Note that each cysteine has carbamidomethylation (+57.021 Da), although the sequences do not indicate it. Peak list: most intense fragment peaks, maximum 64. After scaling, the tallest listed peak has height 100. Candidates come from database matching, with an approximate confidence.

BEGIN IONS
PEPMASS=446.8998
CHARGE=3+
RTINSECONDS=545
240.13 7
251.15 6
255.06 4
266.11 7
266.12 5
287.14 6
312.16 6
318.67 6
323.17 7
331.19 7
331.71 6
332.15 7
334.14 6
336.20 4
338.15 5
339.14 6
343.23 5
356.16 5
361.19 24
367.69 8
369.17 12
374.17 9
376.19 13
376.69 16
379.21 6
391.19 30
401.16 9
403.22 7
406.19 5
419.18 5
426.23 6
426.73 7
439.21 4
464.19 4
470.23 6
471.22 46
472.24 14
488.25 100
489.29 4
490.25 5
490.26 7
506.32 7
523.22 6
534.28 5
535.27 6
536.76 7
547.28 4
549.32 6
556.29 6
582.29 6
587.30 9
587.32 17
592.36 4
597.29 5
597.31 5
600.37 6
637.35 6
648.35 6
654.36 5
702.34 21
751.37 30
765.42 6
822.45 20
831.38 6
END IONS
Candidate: HIQKEDVPSER isolated at M+1 - highly likely
PTMs: none
Chemical formula: C56H92N18O20
Calculated mass: 1336.6735 Da
Explained intensity: 55%
Backbone bonds with an ion: 8 of 10
Residues whose order the peaks leave open: H1-I2, S9-E10
Ions assigned: y3 391.19; y4 488.25; y5 587.32; y6 702.34; y7 831.38; b2 251.15; b3 379.21; b5(2+) 318.67; b6 751.37; b6(2+) 376.19; b10(2+) 582.29; y2-NH3 287.14; y3-NH3 374.17; y4-H2O 470.23; y4-NH3 471.22; y9-H2O(2+) 535.27; b3-H2O 361.19; b4-H2O 489.29; b6(2+)+i 376.69

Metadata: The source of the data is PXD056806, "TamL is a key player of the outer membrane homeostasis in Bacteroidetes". Sample organism: Flavobacterium johnsoniae. enzyme=trypsin. Measurements were performed with timsTOF Pro as the instrument.